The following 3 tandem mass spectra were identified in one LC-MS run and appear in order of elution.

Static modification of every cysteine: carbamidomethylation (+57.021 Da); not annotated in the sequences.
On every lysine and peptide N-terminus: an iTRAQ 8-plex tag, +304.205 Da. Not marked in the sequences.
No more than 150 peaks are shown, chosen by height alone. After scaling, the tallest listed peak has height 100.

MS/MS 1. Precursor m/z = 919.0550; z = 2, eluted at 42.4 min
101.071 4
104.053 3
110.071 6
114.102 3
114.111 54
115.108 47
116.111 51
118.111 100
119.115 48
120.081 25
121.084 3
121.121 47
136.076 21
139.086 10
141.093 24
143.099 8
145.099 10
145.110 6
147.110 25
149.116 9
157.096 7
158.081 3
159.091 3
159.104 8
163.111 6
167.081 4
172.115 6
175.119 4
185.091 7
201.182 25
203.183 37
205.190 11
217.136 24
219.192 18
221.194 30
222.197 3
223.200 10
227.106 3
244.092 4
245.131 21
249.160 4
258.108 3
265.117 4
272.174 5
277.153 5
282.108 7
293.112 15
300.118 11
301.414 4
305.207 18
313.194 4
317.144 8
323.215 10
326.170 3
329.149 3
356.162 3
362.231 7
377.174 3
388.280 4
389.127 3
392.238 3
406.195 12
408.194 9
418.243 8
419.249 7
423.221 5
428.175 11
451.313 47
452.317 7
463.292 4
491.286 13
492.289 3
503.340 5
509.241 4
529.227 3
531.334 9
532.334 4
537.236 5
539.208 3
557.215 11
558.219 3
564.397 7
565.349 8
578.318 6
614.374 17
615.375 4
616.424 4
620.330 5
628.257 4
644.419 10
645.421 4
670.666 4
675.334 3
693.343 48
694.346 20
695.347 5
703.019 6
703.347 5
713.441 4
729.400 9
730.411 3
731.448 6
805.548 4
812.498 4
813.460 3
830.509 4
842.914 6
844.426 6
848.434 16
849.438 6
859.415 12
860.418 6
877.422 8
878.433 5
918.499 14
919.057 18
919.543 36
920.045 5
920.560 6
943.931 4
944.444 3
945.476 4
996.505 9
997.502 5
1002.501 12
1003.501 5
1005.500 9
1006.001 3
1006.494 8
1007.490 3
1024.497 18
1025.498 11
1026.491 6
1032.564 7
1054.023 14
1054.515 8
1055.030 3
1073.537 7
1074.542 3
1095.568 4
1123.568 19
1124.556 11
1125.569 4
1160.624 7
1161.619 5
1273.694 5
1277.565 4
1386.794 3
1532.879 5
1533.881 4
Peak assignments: [(101.07, "imm(Q)"), (114.10, "reporter ion"), (114.11, "reporter ion"), (115.11, "reporter ion"), (116.11, "reporter ion"), (118.11, "reporter ion"), (119.12, "reporter ion"), (121.12, "reporter ion"), (362.23, "b1"), (451.31, "y1"), (452.32, "y1 M+1"), (564.40, "y2"), (620.33, "b4"), (805.55, "y4"), (848.43, "b6"), (849.44, "b6 M+1"), (1032.56, "b8"), (1160.62, "b9"), (1161.62, "b9 M+1"), (1273.69, "b10"), (1386.79, "b11")]
Suggested sequence: GSGNLDAIQIIK
ID confidence: very likely, 90%
Bond coverage: 7 of 11
Observed mass: 1836.095 Da

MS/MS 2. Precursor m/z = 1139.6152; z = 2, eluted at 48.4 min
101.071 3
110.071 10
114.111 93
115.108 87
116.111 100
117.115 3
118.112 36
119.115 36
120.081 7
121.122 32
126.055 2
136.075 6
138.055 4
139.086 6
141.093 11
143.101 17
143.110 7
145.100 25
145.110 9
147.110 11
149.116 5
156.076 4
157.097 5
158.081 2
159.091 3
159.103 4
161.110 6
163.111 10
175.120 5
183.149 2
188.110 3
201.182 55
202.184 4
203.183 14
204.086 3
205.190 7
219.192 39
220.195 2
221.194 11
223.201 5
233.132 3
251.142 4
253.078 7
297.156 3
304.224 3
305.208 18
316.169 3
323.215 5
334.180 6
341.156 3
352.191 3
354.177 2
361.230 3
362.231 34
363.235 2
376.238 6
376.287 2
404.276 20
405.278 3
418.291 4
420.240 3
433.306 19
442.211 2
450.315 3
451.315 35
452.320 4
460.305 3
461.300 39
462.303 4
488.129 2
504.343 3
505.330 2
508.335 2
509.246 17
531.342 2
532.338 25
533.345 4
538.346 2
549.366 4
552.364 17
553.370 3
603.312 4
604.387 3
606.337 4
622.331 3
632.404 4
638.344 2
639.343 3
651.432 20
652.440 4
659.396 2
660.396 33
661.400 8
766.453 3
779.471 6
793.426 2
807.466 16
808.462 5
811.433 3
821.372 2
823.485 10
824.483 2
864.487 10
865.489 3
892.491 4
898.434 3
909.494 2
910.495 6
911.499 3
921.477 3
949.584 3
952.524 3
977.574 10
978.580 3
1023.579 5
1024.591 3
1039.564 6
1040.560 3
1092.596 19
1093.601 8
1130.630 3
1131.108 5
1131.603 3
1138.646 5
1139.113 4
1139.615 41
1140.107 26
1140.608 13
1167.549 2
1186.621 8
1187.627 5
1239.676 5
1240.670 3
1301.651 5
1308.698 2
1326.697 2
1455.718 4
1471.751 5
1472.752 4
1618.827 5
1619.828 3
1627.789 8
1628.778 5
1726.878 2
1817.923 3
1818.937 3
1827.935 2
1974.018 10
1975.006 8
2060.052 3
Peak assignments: [(101.07, "imm(Q)"), (114.11, "reporter ion"), (115.11, "reporter ion"), (116.11, "reporter ion"), (117.12, "reporter ion"), (118.11, "reporter ion"), (119.12, "reporter ion"), (121.12, "reporter ion"), (362.23, "b1"), (363.24, "b1 M+1"), (433.31, "a2"), (451.32, "y1"), (452.32, "y1 M+1"), (461.30, "b2"), (462.30, "b2 M+1"), (504.34, "a3"), (532.34, "b3"), (533.35, "b3 M+1"), (552.36, "y2"), (553.37, "y2 M+1"), (632.40, "a4"), (651.43, "y3"), (652.44, "y3 M+1"), (660.40, "b4"), (661.40, "b4 M+1"), (766.45, "y4"), (779.47, "a5"), (807.47, "b5"), (808.46, "b5 M+1"), (823.49, "y5"), (824.48, "y5 M+1"), (864.49, "b6"), (865.49, "b6 M+1"), (952.52, "y6"), (977.57, "b7"), (978.58, "b7 M+1"), (1039.56, "y7"), (1040.56, "y7 M+1"), (1092.60, "b8"), (1093.60, "b8 M+1"), (1131.11, "parent-NH3²⁺"), (1131.60, "parent-NH3²⁺ M+1"), (1139.62, "parent²⁺"), (1140.11, "parent²⁺ M+1"), (1140.61, "parent²⁺ M+2"), (1186.62, "y8"), (1187.63, "y8 M+1"), (1239.68, "b9"), (1240.67, "b9 M+1"), (1301.65, "y9"), (1308.70, "b10-H2O"), (1326.70, "b10"), (1471.75, "y11"), (1472.75, "y11 M+1"), (1618.83, "y12"), (1619.83, "y12 M+1"), (1627.79, "b13"), (1726.88, "b14"), (1817.92, "y14"), (1818.94, "y14 M+1")]
Suggested sequence: GVAQFGLDFSEGDVTK
ID confidence: near certain, 99%
Bond coverage: 15 of 15
Taxon: Penaeus vannamei
Observed mass: 2277.216 Da

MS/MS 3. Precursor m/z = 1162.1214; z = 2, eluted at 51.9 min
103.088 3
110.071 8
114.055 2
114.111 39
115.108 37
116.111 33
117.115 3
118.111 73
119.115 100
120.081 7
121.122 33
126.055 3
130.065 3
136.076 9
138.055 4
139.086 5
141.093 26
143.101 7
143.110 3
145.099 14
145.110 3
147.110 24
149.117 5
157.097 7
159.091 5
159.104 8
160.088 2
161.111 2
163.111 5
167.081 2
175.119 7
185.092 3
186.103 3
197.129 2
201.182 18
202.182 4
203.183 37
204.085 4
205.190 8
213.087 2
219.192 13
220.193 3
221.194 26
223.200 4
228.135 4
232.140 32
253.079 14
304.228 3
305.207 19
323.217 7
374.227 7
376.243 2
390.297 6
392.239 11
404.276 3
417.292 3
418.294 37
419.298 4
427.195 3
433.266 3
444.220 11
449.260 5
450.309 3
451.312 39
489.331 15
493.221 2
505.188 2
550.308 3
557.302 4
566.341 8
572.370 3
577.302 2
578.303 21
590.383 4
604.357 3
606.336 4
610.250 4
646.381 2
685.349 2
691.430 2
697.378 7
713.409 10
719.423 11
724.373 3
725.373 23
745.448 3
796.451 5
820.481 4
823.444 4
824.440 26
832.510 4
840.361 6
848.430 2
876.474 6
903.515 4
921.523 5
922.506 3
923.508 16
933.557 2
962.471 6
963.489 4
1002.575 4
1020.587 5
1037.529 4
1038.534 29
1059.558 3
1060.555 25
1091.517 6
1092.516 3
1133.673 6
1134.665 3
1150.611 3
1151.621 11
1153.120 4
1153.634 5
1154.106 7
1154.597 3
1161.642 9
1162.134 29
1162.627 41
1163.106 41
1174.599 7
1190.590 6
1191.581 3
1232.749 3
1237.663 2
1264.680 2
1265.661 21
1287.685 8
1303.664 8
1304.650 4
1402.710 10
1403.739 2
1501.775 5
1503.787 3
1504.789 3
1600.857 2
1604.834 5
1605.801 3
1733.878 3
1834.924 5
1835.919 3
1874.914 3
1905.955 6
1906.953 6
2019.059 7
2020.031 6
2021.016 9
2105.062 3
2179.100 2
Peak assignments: [(114.11, "reporter ion"), (115.11, "reporter ion"), (116.11, "reporter ion"), (117.12, "reporter ion"), (118.11, "reporter ion"), (119.12, "reporter ion"), (121.12, "reporter ion"), (136.08, "imm(Y)"), (175.12, "y1"), (232.14, "y2"), (390.30, "a1"), (418.29, "b1"), (419.30, "b1 M+1"), (427.20, "y4-NH3"), (444.22, "y4"), (489.33, "b2"), (557.30, "y5"), (572.37, "b3-H2O"), (590.38, "b3"), (691.43, "a4"), (719.42, "b4"), (820.48, "b5"), (848.43, "y7"), (903.52, "b6-H2O"), (921.52, "b6"), (962.47, "y8"), (1002.58, "b7-H2O"), (1020.59, "b7"), (1091.52, "y9"), (1092.52, "y9 M+1"), (1133.67, "b8"), (1153.12, "parent-H2O²⁺"), (1162.13, "parent²⁺"), (1162.63, "parent²⁺ M+1"), (1190.59, "y10"), (1232.75, "b9"), (1303.66, "y11"), (1402.71, "y12"), (1503.79, "y13"), (1504.79, "y13 M+1"), (1604.83, "y14"), (1733.88, "y15"), (1834.92, "y16"), (1835.92, "y16 M+1"), (1905.96, "y17"), (1906.95, "y17 M+1")]
Suggested sequence: LATETTVLVENYQLPDGR
ID confidence: near certain, 99%
Bond coverage: 15 of 17
Taxon: Penaeus vannamei
Observed mass: 2322.228 Da

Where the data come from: Sample origin: Penaeus vannamei. Sample conditions: material: hepatopancreas; treatment: white spot syndrome virus infection; time: 12 h post infection. The sample was digested using trypsin. MS used: Q Exactive HF.